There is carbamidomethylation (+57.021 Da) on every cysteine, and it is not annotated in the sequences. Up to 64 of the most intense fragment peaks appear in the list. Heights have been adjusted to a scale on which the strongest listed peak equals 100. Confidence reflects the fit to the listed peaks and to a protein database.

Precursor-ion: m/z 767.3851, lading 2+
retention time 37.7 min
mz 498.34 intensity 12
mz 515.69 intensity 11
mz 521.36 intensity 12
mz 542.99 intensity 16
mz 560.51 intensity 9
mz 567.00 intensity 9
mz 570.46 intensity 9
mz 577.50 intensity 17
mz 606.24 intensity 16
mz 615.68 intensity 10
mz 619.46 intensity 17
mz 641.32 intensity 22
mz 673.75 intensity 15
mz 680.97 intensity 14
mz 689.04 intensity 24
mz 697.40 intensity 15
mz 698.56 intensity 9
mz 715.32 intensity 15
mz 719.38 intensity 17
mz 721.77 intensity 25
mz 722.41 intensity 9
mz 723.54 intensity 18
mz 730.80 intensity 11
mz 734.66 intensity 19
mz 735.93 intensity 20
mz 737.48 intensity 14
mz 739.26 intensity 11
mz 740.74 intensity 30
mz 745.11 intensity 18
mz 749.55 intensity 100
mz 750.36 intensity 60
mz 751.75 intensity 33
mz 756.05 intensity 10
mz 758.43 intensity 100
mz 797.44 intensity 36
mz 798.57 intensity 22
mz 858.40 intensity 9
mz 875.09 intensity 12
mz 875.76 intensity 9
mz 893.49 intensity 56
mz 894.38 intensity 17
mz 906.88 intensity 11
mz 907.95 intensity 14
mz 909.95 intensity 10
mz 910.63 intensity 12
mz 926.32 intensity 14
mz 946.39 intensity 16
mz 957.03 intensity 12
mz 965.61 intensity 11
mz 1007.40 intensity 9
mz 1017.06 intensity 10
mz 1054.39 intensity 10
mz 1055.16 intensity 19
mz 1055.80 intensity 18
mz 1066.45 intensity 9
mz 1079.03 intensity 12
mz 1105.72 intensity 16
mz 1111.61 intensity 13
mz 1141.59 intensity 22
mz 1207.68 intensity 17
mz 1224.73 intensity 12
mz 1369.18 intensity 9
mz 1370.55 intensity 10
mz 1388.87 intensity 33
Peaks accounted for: 606.24 [b7-H2O] | 641.32 [y5] | 719.38 [b8-H2O] | 722.41 [y6-H2O] | 737.48 [b8] | 758.43 [prec-H2O 2+] | 797.44 [y7] | 798.57 [y7 iso1] | 893.49 [b10] | 894.38 [b10 iso1] | 910.63 [y8] | 946.39 [b11-H2O] | 1111.61 [b12] | 1141.59 [y11] | 1224.73 [b13]
Best hit: GTYASSGLGVAM(+15.99)LYK
Conf.: almost certain
Calculated monoisotopic mass: 1532.7545 Da | Precursor mass error: +0.8 ppm | Observed mass: 1532.756 Da | Order not fixed by the main ion series: G1-A4, S5-G7, G9-V10, A11-M12, Y14-K15

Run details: Species: Verticillium longisporum. The sample: strain: Vl43; material: culture supernatant (exoproteome); medium: simulated xylem medium; time: 4 days in test medium after 4 days pre-culture. The peptides come from proteins digested with trypsin. Instrument and fragmentation method: LTQ Orbitrap Velos, CID. The fragment scans are low resolution (about ±0.5 m/z).